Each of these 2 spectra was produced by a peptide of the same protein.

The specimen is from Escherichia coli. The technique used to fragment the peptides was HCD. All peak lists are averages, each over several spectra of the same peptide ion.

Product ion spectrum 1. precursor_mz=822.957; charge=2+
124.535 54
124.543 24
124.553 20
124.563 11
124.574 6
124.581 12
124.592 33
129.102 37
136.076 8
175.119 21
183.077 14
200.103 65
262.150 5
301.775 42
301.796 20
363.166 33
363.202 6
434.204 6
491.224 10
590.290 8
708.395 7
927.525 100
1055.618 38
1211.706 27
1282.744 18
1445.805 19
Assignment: AQYAGVKPEQVLVSR, probability 99%
Peak identities: Y immonium 136.076, y1 175.119, b2-NH3 183.077, b2 200.103, y2 262.150, b3 363.166, b4 434.204, b5 491.224, b6 590.290, y8 927.525, y9 1055.618, y11 1211.706, y12 1282.744, y13 1445.805

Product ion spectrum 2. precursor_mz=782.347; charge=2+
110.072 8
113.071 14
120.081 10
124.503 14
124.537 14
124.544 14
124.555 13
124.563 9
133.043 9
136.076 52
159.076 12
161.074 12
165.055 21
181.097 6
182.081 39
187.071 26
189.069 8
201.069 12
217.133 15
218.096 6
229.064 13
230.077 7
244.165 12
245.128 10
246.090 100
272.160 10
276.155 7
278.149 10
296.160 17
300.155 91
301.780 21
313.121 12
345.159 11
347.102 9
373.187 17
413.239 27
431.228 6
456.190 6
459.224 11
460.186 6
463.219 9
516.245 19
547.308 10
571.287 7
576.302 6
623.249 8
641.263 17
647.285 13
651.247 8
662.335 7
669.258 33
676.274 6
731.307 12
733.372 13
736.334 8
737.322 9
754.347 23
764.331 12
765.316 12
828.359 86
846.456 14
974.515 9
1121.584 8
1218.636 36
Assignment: DAILYC(+57.02)PPTYGMY, probability 99%
Peak identities: C(cam) immonium 133.043, Y immonium 136.076, a2 159.076, y1 182.081, b2 187.071, a3 272.160, PPT-H2O internal 278.149, PPT internal 296.160, b3 300.155, y2 313.121, b4 413.239, C(+57.02)PPT internal 456.190, PPTY internal 459.224, PPTYG internal 516.245, b5 576.302, PPTYGM internal 647.285, y6 731.307, b6 736.334, y7 828.359

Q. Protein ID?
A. Histidinol-phosphate aminotransferase (hisC, P06986).

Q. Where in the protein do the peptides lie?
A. AQYAGVKPEQVLVSR (68-82), DAILYCPPTYGMY (101-113).

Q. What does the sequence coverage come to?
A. The sequence coverage is 28 of 356 residues, equal to 8%.